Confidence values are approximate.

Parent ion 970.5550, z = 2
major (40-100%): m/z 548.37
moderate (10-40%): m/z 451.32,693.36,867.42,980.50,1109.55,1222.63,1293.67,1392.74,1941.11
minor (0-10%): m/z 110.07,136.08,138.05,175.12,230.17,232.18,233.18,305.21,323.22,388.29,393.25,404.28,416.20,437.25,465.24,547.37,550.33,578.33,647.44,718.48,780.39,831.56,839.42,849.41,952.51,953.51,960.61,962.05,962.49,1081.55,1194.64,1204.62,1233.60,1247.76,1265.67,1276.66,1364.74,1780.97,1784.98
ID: (tmtpro)-C(cam)LDSSIEIAVPK(tmtpro)
Estimated probability: 99%
Modified residues: a TMTpro tag on the N-terminus, carbamidomethylation on C1 and a TMTpro tag on K12
Monoisotopic mass: 1939.0945 Da
Intensity explained: 81%
Backbone bonds with an ion: 11 of 11
Order not fixed by the main ion series: none
Fragment ions: whole tag 305.21; a1 437.25; y1 451.32; b1 465.24; y2 548.37; a2 550.33; b2 578.33; y3 647.44; b3 693.36; y4 718.48; b4 780.39; y5 831.56; a5 839.42; b5-H2O 849.41; b5 867.42; a6 952.51; y6 960.61; b6-H2O 962.49; b6 980.50; a7 1081.55; b7 1109.55; a8 1194.64; b8-H2O 1204.62; b8 1222.63; y9 1247.76; a9 1265.67; b9 1293.67; a10 1364.74; b10 1392.74

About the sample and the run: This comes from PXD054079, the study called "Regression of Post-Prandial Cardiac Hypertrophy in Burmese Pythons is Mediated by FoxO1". The sample derives from Python bivittatus. Sample details: material: heart ventricle tissue; mixed: pooled feeding timepoints (TMT multiplex). The protease here was trypsin. The instrument was Q Exactive HF-X. Fragment m/z values are singly charged equivalents where a charge could be assigned, and as recorded otherwise.